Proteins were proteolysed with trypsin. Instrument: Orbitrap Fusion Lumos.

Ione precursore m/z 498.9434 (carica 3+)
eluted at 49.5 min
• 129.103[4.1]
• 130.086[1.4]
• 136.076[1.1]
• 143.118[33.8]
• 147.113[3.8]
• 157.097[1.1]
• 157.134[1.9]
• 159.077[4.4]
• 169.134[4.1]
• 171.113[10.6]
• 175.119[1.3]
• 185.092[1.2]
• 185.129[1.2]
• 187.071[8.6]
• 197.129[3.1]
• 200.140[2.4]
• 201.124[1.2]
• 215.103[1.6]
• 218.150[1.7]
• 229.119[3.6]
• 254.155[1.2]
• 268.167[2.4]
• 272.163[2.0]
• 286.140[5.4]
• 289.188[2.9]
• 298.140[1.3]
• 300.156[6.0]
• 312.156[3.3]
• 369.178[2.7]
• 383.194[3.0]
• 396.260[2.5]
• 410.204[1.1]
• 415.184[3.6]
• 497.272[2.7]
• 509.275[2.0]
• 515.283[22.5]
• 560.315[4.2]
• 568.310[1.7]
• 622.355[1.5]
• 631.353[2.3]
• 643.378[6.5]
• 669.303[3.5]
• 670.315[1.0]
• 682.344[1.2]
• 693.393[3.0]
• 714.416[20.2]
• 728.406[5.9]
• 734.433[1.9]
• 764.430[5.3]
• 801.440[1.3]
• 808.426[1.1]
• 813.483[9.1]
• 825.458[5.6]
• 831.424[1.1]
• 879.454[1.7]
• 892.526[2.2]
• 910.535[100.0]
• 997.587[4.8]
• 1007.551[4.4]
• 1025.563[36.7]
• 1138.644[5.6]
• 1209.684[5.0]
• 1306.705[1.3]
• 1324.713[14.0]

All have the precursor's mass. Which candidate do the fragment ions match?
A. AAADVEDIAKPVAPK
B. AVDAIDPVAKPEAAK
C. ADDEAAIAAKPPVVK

B
Matching b and y ions: 1 for A, 15 for B and 2 for C.

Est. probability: 0.99
Interpreted peaks: {"y9": 910.535, "y10": 1025.563, "a2": 143.118, "y5": 515.283, "y7": 714.416, "y13": 1324.713, "b2": 171.113, "y8": 813.483, "internal DA": 187.071, "y6": 643.378, "internal DAI": 300.156, "y11": 1138.644, "b3": 286.140, "y12": 1209.684, "internal DA-CO": 159.077, "y10-H2O": 1007.551, "internal PV-CO": 169.134, "y1-H2O": 129.103, "y1": 147.113, "internal ID": 229.119, "internal DAID": 415.184, "internal DPV": 312.156, "internal PV": 197.129, "internal DPVA": 383.194, "y3": 289.188, "internal PEAA": 369.178, "y5-H2O": 497.272, "internal PVAK": 396.260, "y2-H2O": 200.140, "internal PVA": 268.167, "y9-H2O": 892.526, "y3-NH3": 272.163, "internal AI-CO": 157.134, "y2": 218.150, "internal VD": 215.103, "internal PVAKPE": 622.355, "y1-NH3": 130.086, "y13-H2O": 1306.705, "internal PEA": 298.140, "b7": 682.344, "y2-NH3": 201.124, "internal AI": 185.129}
Probable co-eluting peptide: SPPQVC(cam)PPASQVAR (3+, m/z 498.59): y1 175.119, b2 185.092, b4 410.204, b5 509.275, y5 560.315, y6 631.353, b6 669.303, y7 728.406, y8 825.458